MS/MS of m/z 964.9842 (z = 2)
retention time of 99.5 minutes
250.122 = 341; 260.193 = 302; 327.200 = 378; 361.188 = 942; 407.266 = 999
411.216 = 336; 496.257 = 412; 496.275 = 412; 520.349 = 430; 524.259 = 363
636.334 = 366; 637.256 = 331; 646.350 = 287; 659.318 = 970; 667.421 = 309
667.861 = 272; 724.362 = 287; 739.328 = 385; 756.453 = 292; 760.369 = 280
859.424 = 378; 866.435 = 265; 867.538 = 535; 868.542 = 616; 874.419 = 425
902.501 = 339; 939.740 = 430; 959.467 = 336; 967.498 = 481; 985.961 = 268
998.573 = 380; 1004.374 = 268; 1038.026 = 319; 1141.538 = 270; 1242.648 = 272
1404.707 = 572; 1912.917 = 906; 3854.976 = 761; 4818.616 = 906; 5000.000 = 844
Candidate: FVNYYDEMLSFIFLK (prob. 99%)
PTMs: none | Elemental formula: C95H133N17O24S | Intensity explained: 25% | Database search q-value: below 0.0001 | Order not shown by the fragments: F1-N3, D6-E7, L9-S10, F13-K15
Annotation:
250.122 = 341 unknown; 260.193 = 302 unknown; 327.200 = 378 unknown; 361.188 = 942 b3; 407.266 = 999 y3
411.216 = 336 unknown; 496.257 = 412 a4; 496.275 = 412 unknown; 520.349 = 430 y4; 524.259 = 363 b4
636.334 = 366 unknown; 637.256 = 331 unknown; 646.350 = 287 unknown; 659.318 = 970 unknown; 667.421 = 309 y5
667.861 = 272 unknown; 724.362 = 287 unknown; 739.328 = 385 unknown; 756.453 = 292 unknown; 760.369 = 280 unknown
859.424 = 378 unknown; 866.435 = 265 unknown; 867.538 = 535 y7; 868.542 = 616 unknown; 874.419 = 425 unknown
902.501 = 339 unknown; 939.740 = 430 unknown; 959.467 = 336 unknown; 967.498 = 481 unknown; 985.961 = 268 unknown
998.573 = 380 y8; 1004.374 = 268 unknown; 1038.026 = 319 unknown; 1141.538 = 270 unknown; 1242.648 = 272 y10
1404.707 = 572 unknown; 1912.917 = 906 unknown; 3854.976 = 761 unknown; 4818.616 = 906 unknown; 5000.000 = 844 unknown

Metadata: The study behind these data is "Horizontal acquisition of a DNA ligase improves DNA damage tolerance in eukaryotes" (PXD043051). The biological source of the sample is Adineta vaga. Conditions of this sample: material: whole animal soluble protein extract. Cleaved with trypsin. Instrument = timsTOF Pro.